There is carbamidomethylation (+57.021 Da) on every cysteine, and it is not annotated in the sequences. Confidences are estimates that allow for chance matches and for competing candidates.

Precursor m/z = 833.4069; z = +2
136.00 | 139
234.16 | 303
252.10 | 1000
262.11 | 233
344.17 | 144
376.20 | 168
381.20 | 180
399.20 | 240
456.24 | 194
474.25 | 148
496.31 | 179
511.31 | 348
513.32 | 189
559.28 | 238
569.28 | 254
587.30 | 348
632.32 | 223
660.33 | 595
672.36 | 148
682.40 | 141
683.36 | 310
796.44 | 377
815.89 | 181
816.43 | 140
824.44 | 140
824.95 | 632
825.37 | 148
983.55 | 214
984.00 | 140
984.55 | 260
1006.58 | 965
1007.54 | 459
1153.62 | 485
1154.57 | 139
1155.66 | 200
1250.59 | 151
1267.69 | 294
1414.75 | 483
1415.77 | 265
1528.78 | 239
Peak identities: 136.00 immonium Y; 234.16 y2; 252.10 b2; 381.20 b3-H2O; 399.20 b3; 496.31 b4-NH3; 511.31 y4; 513.32 b4; 632.32 a5; 660.33 b5; 683.36 y6; 796.44 y7; 824.44 precursor-H2O^2; 983.55 b8; 1006.58 y9; 1007.54 y9+i; 1153.62 y10; 1154.57 y10+i; 1155.66 b10; 1250.59 y11-NH3; 1267.69 y11; 1414.75 y12; 1415.77 y12+i; 1528.78 y13
Suggested sequence: HNFNFPLLGDYNSK
Certainty: 99%
Modifications: none; Calculated mass: 1664.7947 Da; Precursor mass error: +2.7 ppm; Matched intensity: 70%; Bond coverage: 9 of 13; Protein match: Alkyl hydroperoxide reductase/ Thiol specific antioxidant/ Mal allergen (Nmar_0275, A9A343); Species: Nitrosopumilus maritimus; Measured neutral mass: 1664.799 Da; Order not fixed by the main ion series: P6-L7, G9-D10, Y11-N12, S13-K14

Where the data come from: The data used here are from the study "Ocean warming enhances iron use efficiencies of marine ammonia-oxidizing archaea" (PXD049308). In terms of species, the sample is from Nitrosopumilus maritimus SCM1. Conditions of this sample: strain: SCM1; material: whole cells; medium: trace metal clean medium with 1 mM ammonia. The digestion used trypsin. The instrument used was Orbitrap Fusion. Fragments were measured at unit resolution, so match them within 0.5 m/z.